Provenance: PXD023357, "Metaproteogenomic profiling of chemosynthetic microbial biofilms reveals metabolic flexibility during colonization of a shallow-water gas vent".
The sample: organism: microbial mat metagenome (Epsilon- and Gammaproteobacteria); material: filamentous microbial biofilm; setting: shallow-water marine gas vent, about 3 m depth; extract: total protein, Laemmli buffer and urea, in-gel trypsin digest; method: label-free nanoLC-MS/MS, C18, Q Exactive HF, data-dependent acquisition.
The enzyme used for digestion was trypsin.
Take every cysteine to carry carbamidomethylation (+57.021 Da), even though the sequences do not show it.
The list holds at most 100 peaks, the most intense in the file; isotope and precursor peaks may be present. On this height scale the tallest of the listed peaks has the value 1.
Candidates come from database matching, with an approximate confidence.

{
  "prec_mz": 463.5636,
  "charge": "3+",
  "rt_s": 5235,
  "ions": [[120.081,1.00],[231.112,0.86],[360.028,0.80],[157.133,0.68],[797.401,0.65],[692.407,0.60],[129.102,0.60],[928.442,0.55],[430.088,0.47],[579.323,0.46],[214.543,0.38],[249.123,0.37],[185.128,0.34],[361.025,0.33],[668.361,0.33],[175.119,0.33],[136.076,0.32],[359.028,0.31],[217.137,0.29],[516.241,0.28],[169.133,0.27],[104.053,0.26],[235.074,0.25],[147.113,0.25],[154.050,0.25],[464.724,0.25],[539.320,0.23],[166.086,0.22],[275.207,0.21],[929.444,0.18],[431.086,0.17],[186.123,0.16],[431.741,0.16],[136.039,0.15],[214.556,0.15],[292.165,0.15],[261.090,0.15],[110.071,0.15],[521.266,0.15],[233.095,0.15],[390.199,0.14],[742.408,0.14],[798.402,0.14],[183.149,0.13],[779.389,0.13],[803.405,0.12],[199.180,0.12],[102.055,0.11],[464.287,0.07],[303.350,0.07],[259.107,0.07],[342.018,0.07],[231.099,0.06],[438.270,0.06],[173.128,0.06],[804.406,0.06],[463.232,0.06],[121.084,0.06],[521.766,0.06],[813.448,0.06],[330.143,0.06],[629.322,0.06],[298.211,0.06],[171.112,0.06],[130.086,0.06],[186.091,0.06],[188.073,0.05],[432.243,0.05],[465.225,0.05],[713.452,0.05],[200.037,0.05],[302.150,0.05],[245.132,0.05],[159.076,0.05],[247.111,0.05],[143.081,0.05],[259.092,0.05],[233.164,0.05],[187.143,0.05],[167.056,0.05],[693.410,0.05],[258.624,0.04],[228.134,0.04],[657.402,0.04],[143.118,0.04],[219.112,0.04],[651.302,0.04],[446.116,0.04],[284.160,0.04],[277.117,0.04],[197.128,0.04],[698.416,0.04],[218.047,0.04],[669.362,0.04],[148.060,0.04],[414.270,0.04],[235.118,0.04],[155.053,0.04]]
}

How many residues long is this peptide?
Number of residues: 11.

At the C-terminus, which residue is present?
Residue: lysine (K).

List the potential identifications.
EFALMEETYKK
Match confidence: high, 99%

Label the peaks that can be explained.
Imm-F	120.08
y6	797.40
y1-H2O	129.10
y7	928.44
a2	249.12
y5	668.36
Imm-Y	136.08
Imm-M	104.05
y1	147.11
y4	539.32
y2	275.21
y7 iso1	929.44
y8(2+)	521.27
y6-H2O(2+)	390.20
y6 iso1	798.40
y6-H2O	779.39
a1	102.06
b2-H2O	259.11
y3	438.27
Imm-F iso1	121.08
y8(2+) iso1	521.77
b3-H2O	330.14
y1-NH3	130.09
b2	277.12
y5 iso1	669.36

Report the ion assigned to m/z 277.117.
Ion: b2. m/z: 277.117. Corresponds to the first 2 residues (EF), charge 1+.

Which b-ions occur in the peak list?
b2.

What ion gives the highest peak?
The ion Imm-F gives the peak at m/z 120.081; it corresponds to the immonium ion of phenylalanine.

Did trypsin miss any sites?
1, on the C-terminal side of K10.